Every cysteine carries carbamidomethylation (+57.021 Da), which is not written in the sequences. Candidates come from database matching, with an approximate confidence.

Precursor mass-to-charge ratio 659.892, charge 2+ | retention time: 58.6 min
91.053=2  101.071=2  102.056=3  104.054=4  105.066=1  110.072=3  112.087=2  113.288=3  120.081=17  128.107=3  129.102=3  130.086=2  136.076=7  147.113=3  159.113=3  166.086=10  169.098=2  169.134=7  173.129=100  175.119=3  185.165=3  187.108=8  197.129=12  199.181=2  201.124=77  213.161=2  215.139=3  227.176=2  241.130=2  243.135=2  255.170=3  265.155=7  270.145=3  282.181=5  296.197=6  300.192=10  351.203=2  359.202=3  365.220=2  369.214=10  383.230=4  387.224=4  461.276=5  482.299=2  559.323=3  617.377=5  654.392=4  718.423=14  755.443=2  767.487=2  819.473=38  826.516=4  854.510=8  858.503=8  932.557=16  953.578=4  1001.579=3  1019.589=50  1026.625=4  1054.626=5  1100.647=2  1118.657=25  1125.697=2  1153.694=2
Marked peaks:
mz,ion
166.086,y1
265.155,y2
461.276,y4
617.377,y5
718.423,y6
819.473,y7
932.557,y8
1019.589,y9
1118.657,y10
201.124,b2
300.192,b3
387.224,b4
858.503,b8
1054.626,b10
1153.694,b11
351.203,y6-NH3++
1001.579,y9-H2O
1100.647,y10-H2O
282.181,b3-H2O
369.214,b4-H2O
482.299,b5-H2O
173.129,a2
1026.625,a10
1125.697,a11
159.113,internal VS-CO
169.098,internal VS-H2O
169.134,internal PV-CO
185.165,internal IV-CO
187.108,internal VS
197.129,internal PV
213.161,internal IV
215.139,internal LT
296.197,internal PVV
359.202,internal TTR
112.087,Imm-R-NH3
120.081,Imm-F
Likeliest peptide: SIVSLTTRPVVF
How sure: 99%
Competing matches: none found
Elemental formula: C61H103N15O17
Monoisotopic mass: 1317.7656 Da
Bond coverage: 9 of 11
Precursor neutral mass: 1317.769 Da
Peptide ends: one end was not made by the enzyme

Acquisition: Proteins were cut into peptides with trypsin. Fragmentation was carried out by HCD.